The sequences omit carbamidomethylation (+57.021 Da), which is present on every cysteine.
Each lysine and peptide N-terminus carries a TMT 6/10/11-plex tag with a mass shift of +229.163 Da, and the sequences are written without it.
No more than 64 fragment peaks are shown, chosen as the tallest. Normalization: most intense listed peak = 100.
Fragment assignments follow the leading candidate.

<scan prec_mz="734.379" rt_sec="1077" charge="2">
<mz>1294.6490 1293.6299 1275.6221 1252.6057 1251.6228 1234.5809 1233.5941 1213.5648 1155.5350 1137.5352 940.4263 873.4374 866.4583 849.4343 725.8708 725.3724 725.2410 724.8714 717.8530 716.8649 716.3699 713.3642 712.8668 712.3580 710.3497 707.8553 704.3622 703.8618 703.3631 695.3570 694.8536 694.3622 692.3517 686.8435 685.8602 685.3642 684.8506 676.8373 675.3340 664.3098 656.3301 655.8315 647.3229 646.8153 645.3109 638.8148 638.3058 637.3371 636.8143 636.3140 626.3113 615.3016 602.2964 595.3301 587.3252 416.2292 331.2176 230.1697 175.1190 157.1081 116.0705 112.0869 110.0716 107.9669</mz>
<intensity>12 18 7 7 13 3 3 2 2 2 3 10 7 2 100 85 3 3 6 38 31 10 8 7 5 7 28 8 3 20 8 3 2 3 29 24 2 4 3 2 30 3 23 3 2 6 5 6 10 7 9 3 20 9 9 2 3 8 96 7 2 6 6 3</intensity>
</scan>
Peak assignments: [(175.12, "y(1)"), (331.22, "y(2)"), (595.33, "y(4)"), (710.35, "y(5)"), (866.46, "y(6)"), (416.23, "b(2)"), (602.30, "b(4)"), (1137.54, "b(8)"), (1293.63, "b(9)"), (647.32, "b(9)(2+)"), (157.11, "y(1)-H2O"), (692.35, "y(5)-H2O"), (849.43, "y(6)-NH3"), (1275.62, "b(9)-H2O"), (638.81, "b(9)-NH3(2+)"), (725.37, "p-H2O(2+)"), (725.87, "p-NH3(2+)"), (112.09, "imm R-NH3"), (230.17, "tag ion")]
Peptide call: GEADRDTYRR (prob. 99%)
Theoretical neutral mass: 1466.7429 Da; Share of listed intensity explained: 50%; Backbone bonds with an ion: 6 of 9; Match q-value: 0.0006; Precursor neutral mass: 1466.743 Da; Order not fixed by the main ion series: G1-E2, A3-D4, T7-Y8

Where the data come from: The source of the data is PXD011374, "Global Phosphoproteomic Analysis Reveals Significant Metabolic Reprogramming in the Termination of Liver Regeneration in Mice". The biological material was derived from Mus musculus. Recorded for this sample: material: liver; extract: phosphopeptides (IMAC enrichment). Digestion was done with trypsin. The spectra come from Q Exactive Plus, and fragmentation was by HCD.